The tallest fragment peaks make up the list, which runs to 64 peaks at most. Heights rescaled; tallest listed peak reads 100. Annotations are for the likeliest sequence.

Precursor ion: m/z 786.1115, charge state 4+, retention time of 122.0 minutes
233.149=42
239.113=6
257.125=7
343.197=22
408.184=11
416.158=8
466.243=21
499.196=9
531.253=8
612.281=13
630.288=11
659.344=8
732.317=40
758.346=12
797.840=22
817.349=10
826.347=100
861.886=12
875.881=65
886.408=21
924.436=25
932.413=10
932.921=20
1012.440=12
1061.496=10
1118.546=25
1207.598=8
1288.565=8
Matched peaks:
y2 233.149
internal QQ 257.125
y3-H2O 343.197
internal C(+57.02)PTG 416.158
b4 466.243
b10^2 531.253
internal PTGC(+57.02)TL 630.288
b14^2 732.317
b15^2 797.840
b16-H2O^2 817.349
b16^2 826.347
b17^2 875.881
b9 924.436
b18^2 932.413
b18^2 iso1 932.921
b19^2 1012.440
b10 1061.496
y10 1118.546
Top hit: RPPDAGGC(+57.02)LHADTDMGVLC(+57.02)PTGC(+57.02)TLQQTL
Assignment confidence: very likely
Other possibilities: -
Modifications: carbamidomethylation on C8, carbamidomethylation on C19 and carbamidomethylation on C23
Molecular formula: C128H209N39O45S4
Calculated mass: 3140.4148 Da
Matched intensity: 81%
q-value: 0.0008
Precursor neutral mass: 3140.417 Da

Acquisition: Proteolysis was carried out with trypsin. MS instrument: Q Exactive Plus.